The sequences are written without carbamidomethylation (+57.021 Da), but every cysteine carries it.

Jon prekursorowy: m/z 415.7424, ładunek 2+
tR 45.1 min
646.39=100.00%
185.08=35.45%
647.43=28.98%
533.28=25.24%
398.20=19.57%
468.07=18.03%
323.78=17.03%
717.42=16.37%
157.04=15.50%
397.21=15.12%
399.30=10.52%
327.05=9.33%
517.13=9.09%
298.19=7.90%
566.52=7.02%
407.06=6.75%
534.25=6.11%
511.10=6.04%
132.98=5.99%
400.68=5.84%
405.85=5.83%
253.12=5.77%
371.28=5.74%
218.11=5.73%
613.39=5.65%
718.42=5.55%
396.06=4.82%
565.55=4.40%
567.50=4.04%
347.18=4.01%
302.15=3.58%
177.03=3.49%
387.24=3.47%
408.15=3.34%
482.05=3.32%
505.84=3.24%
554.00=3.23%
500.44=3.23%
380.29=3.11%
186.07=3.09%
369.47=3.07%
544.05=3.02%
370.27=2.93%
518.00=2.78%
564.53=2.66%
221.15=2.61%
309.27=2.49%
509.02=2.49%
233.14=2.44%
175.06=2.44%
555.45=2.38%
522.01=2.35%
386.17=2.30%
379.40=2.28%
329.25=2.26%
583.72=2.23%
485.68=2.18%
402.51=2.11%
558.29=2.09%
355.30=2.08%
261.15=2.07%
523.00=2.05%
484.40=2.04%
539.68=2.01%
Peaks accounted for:
y2 218.11
y3 347.18
y4 533.28
y5 646.39
y5²⁺ 323.78
y6 717.42
b2 185.08
b3 298.19
b5 613.39
a2 157.04
y4 M+1 534.25
y5 M+1 647.43
y6 M+1 718.42
ID: LALWEAK (prob. 0.98)
Modified residues: none; Theoretical neutral mass: 829.4698 Da; Intensity explained: 54%; Backbone bonds with an ion: 5 of 6; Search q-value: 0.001; Termini: one end was not made by the enzyme; Residues the ladder does not order: A6-K7

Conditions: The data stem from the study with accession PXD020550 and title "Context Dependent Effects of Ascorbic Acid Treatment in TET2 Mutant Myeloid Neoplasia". The sample was taken from Homo sapiens. The study examines how ascorbic acid restores TET2 dioxygenase activity in TET2-mutant myeloid neoplasia and how lysine acetylation of TET2 modulates this effect. These runs are LC-MS/MS analyses of TET2 protein, ectopically expressed in HEK293T cells and immunoprecipitated, to map lysine acetylation sites. Digested with trypsin. MS instrument: LTQ Orbitrap Elite | fragmentation: CID. Fragment m/z values are accurate only to about 0.5.